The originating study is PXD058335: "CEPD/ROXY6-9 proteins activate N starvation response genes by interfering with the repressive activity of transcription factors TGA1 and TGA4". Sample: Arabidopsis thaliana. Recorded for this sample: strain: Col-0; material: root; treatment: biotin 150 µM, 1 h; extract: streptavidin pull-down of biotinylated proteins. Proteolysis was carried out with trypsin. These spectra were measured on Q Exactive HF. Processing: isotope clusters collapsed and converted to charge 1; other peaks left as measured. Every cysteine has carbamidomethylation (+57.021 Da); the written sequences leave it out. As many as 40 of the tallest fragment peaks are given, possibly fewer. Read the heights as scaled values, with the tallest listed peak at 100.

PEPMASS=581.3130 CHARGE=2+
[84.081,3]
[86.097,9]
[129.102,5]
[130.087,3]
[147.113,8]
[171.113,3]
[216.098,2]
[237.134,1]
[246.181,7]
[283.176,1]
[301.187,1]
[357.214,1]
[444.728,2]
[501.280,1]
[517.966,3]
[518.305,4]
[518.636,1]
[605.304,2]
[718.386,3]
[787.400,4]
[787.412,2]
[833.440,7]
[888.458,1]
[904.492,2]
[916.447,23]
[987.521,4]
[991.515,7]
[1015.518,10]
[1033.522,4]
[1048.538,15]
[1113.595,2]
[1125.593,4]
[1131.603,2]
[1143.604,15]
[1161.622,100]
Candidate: IGSSVIAHEVK plus a sodium ion in place of a proton (+21.982 Da), site not determined, probability 90%
Peak identities: [(147.11, "y1"), (246.18, "y2"), (605.30, "y5"), (718.39, "y6"), (904.49, "y8"), (991.52, "y9"), (1048.54, "y10"), (171.11, "b2"), (916.45, "b9"), (1015.52, "b10"), (129.10, "y1-H2O"), (130.09, "y1-NH3"), (888.46, "a9"), (987.52, "a10"), (1161.62, "p"), (84.08, "immonium K-NH3"), (86.10, "immonium L/I")]